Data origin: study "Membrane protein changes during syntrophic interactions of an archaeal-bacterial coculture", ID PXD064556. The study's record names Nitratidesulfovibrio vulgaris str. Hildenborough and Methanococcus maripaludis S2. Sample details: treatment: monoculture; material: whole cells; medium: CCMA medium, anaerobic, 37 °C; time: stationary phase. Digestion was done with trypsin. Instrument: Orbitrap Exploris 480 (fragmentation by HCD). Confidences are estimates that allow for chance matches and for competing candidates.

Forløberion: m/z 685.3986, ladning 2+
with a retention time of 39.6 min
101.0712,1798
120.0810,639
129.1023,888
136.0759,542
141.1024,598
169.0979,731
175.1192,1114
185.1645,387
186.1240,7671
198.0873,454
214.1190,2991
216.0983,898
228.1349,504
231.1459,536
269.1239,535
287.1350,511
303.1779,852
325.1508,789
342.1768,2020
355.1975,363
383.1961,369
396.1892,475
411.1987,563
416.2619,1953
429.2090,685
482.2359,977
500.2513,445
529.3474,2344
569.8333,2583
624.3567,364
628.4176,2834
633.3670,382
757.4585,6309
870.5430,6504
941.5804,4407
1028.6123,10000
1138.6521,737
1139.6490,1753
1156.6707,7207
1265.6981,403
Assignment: NVQSAIEVILQR [high, 99%]
Elemental formula: C59H104N18O19; Monoisotopic mass: 1368.7725 Da; Matched intensity: 91%; Species: Methanococcus maripaludis; Order not shown by the fragments: N1-V2
Marked peaks: 101.0712 (Imm-Q) | 175.1192 (y1) | 186.1240 (a2) | 198.0873 (QS-H2O internal) | 214.1190 (b2) | 216.0983 (QS internal) | 228.1349 (VQ internal) | 269.1239 (QSA-H2O internal) | 287.1350 (QSA internal) | 303.1779 (y2) | 325.1508 (b3-NH3) | 342.1768 (b3) | 411.1987 (b4-H2O) | 416.2619 (y3) | 429.2090 (b4) | 482.2359 (b5-H2O) | 500.2513 (b5) | 529.3474 (y4) | 569.8333 (y10-H2O++) | 628.4176 (y5) | 757.4585 (y6) | 870.5430 (y7) | 941.5804 (y8) | 1028.6123 (y9) | 1138.6521 (y10-H2O) | 1139.6490 (y10-NH3) | 1156.6707 (y10)